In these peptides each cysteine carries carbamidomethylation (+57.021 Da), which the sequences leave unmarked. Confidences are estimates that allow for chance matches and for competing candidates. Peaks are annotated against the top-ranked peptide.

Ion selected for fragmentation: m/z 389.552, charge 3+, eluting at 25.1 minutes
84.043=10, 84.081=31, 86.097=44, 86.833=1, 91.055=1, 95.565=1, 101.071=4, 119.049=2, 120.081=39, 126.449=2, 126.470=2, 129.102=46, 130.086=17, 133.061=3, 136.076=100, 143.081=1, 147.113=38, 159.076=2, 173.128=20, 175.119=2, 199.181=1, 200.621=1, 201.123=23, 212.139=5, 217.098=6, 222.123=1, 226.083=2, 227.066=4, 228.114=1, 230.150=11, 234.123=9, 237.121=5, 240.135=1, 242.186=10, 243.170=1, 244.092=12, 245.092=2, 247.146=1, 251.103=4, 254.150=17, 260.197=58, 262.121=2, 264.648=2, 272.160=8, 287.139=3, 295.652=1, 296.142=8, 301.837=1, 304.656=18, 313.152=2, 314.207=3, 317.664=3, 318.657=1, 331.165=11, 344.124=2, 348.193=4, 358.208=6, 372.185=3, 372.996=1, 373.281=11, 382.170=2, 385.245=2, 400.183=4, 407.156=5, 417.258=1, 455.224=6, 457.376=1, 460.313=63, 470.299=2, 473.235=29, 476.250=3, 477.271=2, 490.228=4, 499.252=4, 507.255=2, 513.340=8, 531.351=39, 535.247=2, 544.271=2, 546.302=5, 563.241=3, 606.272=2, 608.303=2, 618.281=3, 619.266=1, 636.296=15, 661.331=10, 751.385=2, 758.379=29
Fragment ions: 147.113 (y1 +K) | 260.197 (y2 +L) | 373.281 (y3 +I) | 460.313 (y4 +S) | 531.351 (y5 +A) | 230.150 (b2 +TK) | 358.208 (b3 +Q) | 473.235 (b4 +D) | 237.121 (b4++) | 636.296 (b5 +Y) | 129.102 (y1-H2O) | 130.086 (y1-NH3) | 242.186 (y2-H2O) | 243.170 (y2-NH3) | 513.340 (y5-H2O) | 212.139 (b2-H2O) | 455.224 (b4-H2O) | 228.114 (b4-H2O++) | 619.266 (b5-NH3) | 608.303 (a5) | 159.076 (int AS) | 173.128 (int SI-CO) | 201.123 (int SI) | 244.092 (int QD) | 254.150 (int ASI-H2O) | 272.160 (int ASI) | 314.207 (int SIL) | 372.185 (int KQD) | 385.245 (int ASIL) | 407.156 (int QDY) | 535.247 (int KQDY) | 84.043 (imm Q-NH3) | 84.081 (imm K-NH3) | 86.097 (imm L/I) | 101.071 (imm Q) | 136.076 (imm Y)
Candidate: TKQDYASILK (99%)
Modifications: none
Formula: C52H87N13O17
Monoisotopic mass: 1165.6343 Da
Backbone bonds with an ion: 8 of 9
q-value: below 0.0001
From protein: Uncharacterized protein (SMACR_02671, A0A8S9A356)
Protein's organism: Sordaria macrospora
Residues whose order the peaks leave open: T1-K2

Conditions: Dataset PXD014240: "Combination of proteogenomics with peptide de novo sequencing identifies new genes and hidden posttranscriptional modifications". Organism: Sordaria macrospora. Conditions of this sample: strain: R19027 (wild type); genotype: wild type; genome: PRJNA391581; material: mycelium; time: 7 days; medium: BMM liquid medium; method: trypsin digestion, pH 8. The enzyme used for digestion was trypsin.